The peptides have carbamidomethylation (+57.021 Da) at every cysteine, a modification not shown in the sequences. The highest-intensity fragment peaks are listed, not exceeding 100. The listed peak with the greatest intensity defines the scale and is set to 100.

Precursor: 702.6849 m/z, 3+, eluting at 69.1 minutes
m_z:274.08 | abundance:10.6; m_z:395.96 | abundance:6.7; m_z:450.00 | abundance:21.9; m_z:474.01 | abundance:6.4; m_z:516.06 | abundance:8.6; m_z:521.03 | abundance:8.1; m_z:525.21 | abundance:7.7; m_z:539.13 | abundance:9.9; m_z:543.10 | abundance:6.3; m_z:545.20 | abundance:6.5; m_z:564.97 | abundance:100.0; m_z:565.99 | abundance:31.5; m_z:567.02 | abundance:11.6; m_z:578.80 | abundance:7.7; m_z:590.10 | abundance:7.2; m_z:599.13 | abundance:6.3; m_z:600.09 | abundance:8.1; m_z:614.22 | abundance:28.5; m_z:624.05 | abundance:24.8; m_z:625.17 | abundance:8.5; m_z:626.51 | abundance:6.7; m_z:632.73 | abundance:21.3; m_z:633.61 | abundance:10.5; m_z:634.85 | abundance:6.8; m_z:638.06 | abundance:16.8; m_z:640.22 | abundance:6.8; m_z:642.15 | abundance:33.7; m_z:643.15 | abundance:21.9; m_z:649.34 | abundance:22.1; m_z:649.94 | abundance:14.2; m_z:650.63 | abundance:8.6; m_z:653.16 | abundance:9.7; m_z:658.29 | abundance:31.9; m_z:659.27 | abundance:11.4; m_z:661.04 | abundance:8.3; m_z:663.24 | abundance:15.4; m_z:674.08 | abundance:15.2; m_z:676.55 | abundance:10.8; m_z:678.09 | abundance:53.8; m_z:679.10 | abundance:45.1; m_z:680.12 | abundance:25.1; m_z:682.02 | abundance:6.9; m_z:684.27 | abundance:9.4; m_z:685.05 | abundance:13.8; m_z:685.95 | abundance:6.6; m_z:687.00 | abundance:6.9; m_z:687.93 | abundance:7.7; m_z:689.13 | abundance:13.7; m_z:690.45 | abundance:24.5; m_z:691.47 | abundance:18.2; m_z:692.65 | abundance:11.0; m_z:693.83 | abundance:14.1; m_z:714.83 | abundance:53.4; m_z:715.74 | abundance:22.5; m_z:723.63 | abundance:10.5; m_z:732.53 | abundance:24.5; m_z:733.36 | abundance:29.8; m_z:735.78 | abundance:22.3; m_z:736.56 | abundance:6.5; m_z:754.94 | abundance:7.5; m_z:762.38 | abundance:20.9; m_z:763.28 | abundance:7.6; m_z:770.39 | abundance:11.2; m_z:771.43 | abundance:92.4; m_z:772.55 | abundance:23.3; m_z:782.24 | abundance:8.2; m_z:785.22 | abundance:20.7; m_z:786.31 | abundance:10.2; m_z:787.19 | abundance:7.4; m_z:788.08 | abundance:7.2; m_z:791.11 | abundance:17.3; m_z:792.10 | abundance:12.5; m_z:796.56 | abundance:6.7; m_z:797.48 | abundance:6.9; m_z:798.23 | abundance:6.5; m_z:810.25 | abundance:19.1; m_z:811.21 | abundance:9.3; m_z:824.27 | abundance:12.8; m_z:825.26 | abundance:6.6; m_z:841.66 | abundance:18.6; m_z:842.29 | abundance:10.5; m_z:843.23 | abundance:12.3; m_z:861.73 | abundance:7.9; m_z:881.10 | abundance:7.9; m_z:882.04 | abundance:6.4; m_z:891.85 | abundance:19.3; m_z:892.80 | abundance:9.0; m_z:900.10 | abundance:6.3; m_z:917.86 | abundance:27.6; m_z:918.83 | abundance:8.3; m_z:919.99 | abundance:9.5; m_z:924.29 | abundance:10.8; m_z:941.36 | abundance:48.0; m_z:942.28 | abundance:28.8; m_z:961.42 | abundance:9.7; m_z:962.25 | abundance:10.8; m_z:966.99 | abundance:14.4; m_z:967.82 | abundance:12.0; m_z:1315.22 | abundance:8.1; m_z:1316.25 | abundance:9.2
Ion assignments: y6(2+) at 395.96; y3 at 450.00; b6 at 543.10; y4 at 564.97; y4 iso1 at 565.99; y10(2+) at 632.73; b7 at 642.15; b13-18(2+) at 649.34; b13(2+) at 658.29; y5-17 at 661.04; y5 at 678.09; y11(2+) at 689.13; b14(2+) at 714.83; y12(2+) at 732.53; b15-18(2+) at 762.38; b15(2+) at 771.43; y13(2+) at 782.24; y6 at 791.11; b9 at 842.29; y17(2+) at 961.42
Proposed peptide: IATGSLVSLSEQELIDCDR 0.99
Mods: only the fixed ones | Formula: C87H148N24O34S | Calculated mass: 2105.0310 Da | Precursor error: +0.9 ppm | Backbone bonds with an ion: 9 of 18 | Precursor neutral mass: 2105.033 Da | Order taken from the database: I1-A2, T3-L6, S10-E13, C17-R19

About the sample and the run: Digestion: trypsin. Peptides were fragmented with CID. Fragment m/z values are accurate only to about 0.5.